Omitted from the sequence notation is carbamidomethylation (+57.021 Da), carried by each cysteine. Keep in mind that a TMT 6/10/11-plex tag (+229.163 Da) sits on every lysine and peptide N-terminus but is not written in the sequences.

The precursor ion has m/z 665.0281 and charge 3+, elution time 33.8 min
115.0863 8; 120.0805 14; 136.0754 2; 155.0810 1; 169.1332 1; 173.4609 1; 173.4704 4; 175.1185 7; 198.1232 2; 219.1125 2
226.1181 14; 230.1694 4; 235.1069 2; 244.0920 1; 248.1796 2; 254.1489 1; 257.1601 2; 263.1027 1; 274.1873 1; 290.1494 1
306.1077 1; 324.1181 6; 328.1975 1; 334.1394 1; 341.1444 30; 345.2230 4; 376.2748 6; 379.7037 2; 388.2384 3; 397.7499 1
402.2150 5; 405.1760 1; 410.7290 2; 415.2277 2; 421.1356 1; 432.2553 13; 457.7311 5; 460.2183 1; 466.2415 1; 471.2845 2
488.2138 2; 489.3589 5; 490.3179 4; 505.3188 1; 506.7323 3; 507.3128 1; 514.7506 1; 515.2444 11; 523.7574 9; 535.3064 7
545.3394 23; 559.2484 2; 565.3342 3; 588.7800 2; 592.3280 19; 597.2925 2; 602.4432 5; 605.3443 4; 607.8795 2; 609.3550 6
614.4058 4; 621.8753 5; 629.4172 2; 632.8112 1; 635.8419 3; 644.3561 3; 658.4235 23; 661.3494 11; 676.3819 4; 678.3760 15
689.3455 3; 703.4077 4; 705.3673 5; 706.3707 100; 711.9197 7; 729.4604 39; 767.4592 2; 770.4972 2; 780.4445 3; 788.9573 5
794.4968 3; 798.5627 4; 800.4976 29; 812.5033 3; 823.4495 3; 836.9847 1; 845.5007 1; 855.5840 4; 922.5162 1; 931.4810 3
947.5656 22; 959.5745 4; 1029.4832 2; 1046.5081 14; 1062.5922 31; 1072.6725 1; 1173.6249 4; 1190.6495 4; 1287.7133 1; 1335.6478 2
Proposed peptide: GTFGNPQDFAAIISAVR (0.99)
Mods: only the fixed ones
Molecular formula: C87[13C]4H142N23[15N]O26
Calculated monoisotopic mass: 1992.0632 Da
Explained intensity: 70%
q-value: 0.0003
From protein: Alpha-1,4 glucan phosphorylase (CTHT_0039120, G0S3W5)
Protein positions: 800-816
Species: Chaetomium thermophilum
Precursor neutral mass: 1992.062 Da
Order taken from the database: G1-T2
Annotation: 175.1185: y1, 274.1873: y2, 345.2230: y3, 432.2553: y4, 545.3394: y5, 658.4235: y6, 729.4604: y7, 800.4976: y8, 947.5656: y9, 1062.5922: y10, 1190.6495: y11, 1287.7133: y12, 644.3561: y12²⁺, 388.2384: b2, 535.3064: b3, 592.3280: b4, 706.3707: b5, 931.4810: b7, 1046.5081: b8, 1335.6478: b11, 257.1601: y2-NH3, 328.1975: y3-NH3, 415.2277: y4-NH3, 1173.6249: y11-NH3, 635.8419: y12-NH3²⁺, 689.3455: b5-NH3, 1029.4832: b8-NH3, 507.3128: a3, 678.3760: a5, 198.1232: internal PQ-CO, 219.1125: internal FA, 226.1181: internal PQ, 235.1069: internal DF-CO, 244.0920: internal QD, 263.1027: internal DF, 290.1494: internal FAA, 334.1394: internal DFA, 341.1444: internal PQD, 405.1760: internal DFAA, 488.2138: internal PQDF, 559.2484: internal PQDFA, 120.0805: imm(F), 230.1694: intact tag

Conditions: The specimen is from Thermochaetoides thermophila. Sample details: strain: CGMCC 3.17990; material: mycelium; medium: CCM medium; time: 3 days growth; temperature: 30, 50 and 55 °C mixed in one TMT set; fraction: 6. The proteins were cleaved with trypsin. The instrument was Q Exactive Plus, and the fragmentation method was HCD.